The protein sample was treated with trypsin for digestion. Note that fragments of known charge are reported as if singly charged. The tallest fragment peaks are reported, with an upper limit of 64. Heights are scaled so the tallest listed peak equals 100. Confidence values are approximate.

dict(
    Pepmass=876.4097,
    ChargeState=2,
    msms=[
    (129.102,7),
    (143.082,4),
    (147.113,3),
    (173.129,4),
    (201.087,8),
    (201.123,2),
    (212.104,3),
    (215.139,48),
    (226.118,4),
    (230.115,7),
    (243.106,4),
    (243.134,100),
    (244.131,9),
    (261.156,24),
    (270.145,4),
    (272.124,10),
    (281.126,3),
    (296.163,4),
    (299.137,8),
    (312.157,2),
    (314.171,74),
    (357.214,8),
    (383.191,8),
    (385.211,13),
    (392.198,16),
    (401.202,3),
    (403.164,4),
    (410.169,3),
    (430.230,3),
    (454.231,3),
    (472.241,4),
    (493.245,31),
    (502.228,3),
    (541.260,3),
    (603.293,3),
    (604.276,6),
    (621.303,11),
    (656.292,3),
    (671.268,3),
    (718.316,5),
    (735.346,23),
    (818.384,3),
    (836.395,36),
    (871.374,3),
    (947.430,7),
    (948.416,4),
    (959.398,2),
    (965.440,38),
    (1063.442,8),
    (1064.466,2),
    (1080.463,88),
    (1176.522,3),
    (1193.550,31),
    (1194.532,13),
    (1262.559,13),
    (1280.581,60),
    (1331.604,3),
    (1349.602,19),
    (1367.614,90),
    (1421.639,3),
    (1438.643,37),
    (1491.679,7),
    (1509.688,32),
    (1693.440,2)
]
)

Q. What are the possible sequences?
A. LEAASSLDETNQTMNK (99%)

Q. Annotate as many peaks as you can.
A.
* 147.113 = y1
* 261.156 = y2
* 392.198 = y3
* 493.245 = y4
* 621.303 = y5
* 735.346 = y6
* 836.395 = y7
* 965.440 = y8
* 1080.463 = y9
* 1193.550 = y10
* 1280.581 = y11
* 1367.614 = y12
* 1438.643 = y13
* 1509.688 = y14
* 243.134 = b2
* 314.171 = b3
* 385.211 = b4
* 472.241 = b5
* 1491.679 = b14
* 129.102 = y1-H2O
* 244.131 = y2-NH3
* 603.293 = y5-H2O
* 604.276 = y5-NH3
* 718.316 = y6-NH3
* 818.384 = y7-H2O
* 947.430 = y8-H2O
* 948.416 = y8-NH3
* 1063.442 = y9-NH3
* 1176.522 = y10-NH3
* 1262.559 = y11-H2O
* 1349.602 = y12-H2O
* 296.163 = b3-H2O
* 454.231 = b5-H2O
* 541.260 = b6-H2O
* 215.139 = a2
* 357.214 = a4
* 143.082 = internal AA
* 173.129 = internal SL-CO
* 201.087 = internal EA
* 201.123 = internal SL
* 212.104 = internal QT-H2O
* 230.115 = internal QT
* 272.124 = internal EAA

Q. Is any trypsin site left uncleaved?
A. There are none.

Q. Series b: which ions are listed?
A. b2, b3, b4, b5 and b14.

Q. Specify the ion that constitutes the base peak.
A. The ion at m/z 243.134 is b2, corresponding to the first 2 residues (LE), charge 1+.